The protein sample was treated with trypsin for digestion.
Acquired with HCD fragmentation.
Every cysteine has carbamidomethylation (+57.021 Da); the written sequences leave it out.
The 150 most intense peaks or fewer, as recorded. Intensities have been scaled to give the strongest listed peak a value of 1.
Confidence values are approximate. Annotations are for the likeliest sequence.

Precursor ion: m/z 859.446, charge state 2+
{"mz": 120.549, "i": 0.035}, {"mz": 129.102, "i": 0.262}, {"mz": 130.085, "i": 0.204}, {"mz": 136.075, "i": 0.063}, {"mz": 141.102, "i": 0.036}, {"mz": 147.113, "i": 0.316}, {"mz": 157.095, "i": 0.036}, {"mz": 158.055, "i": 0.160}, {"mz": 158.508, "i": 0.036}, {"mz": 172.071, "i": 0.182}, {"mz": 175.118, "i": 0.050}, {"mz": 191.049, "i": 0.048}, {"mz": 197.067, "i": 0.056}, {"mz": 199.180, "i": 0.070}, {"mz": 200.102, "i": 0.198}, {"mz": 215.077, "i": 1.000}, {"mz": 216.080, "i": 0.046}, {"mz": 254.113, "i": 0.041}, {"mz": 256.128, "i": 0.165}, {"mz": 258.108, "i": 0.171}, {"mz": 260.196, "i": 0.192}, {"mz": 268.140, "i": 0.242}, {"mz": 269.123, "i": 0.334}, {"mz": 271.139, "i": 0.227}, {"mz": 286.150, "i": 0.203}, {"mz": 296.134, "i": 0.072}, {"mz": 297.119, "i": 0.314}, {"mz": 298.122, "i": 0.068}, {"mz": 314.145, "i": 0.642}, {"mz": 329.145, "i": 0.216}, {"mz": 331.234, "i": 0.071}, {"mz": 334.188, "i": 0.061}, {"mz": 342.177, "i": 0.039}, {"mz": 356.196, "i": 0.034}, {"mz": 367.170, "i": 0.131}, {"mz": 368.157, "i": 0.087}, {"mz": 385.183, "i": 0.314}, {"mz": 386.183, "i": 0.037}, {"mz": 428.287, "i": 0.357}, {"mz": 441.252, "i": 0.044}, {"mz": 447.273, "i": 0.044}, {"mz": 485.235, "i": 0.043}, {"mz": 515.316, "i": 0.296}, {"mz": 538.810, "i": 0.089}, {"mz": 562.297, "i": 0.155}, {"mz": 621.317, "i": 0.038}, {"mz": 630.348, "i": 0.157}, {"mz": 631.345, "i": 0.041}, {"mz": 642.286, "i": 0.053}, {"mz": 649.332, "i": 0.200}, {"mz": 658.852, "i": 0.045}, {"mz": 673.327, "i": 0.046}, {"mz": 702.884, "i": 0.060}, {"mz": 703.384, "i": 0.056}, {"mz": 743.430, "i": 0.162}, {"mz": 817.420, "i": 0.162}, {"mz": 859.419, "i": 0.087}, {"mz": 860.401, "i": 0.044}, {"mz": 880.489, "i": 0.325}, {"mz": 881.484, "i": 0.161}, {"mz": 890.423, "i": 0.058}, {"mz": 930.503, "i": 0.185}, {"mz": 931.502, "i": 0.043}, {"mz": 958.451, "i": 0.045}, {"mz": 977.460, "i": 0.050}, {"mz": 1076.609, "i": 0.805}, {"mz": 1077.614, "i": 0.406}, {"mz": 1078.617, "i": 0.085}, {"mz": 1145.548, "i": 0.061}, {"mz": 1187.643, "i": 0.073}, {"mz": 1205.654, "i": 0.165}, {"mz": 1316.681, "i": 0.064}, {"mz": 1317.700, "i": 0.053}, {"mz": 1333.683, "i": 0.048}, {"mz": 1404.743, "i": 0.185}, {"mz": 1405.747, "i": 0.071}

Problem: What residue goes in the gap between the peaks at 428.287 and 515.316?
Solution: Gap of 87.029 observed, consistent with residue mass 87.032 for serine (S).

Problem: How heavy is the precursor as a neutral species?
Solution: Neutral mass: 1716.877 Da; formula: (m/z − 1.00728) × 2.

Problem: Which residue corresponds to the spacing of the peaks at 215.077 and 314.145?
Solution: The difference is 99.068, which corresponds to valine (V), residue mass 99.068.

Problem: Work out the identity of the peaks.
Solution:
215.08 b2
1076.61 y10
314.15 b3
1077.61 y10 M+1
428.29 y4
880.49 y8
147.11 y1
385.18 b4
297.12 b3-NH3
515.32 y5
129.10 y1-H2O
329.15 AQE internal
130.09 y1-NH3
286.15 a3
649.33 PVHLDS internal
200.10 AQ internal
260.20 y2
1404.74 y13
258.11 QE internal
256.13 SPA internal
1205.65 y11
743.43 y7
158.06 b1
630.35 y6
562.30 PVHLD internal
367.17 b4-H2O
538.81 y10(2+)
368.16 b4-NH3
1078.62 y10 M+2
1187.64 y11-H2O
296.13 b3-H2O
1405.75 y13 M+1
331.23 y3
298.12 b3-NH3 M+1
1316.68 y12-NH3
334.19 PVH internal
702.88 y13(2+)
703.38 y13(2+) M+1
197.07 b2-H2O
642.29 b6
216.08 b2 M+1
658.85 y12-NH3(2+)
958.45 b9-NH3
447.27 PVHL internal
386.18 b4 M+1
157.10 GV internal
356.20 GVAQ internal

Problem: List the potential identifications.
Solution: [Carbamyl]-NGVAQEPVHLDSPAIK (99%)

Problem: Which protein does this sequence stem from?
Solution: Alpha-1B-glycoprotein (A1BG, P04217), residues 63 to 78.

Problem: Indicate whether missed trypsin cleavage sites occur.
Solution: The peptide contains none.

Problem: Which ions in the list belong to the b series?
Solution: b1, b2, b3, b4 and b6.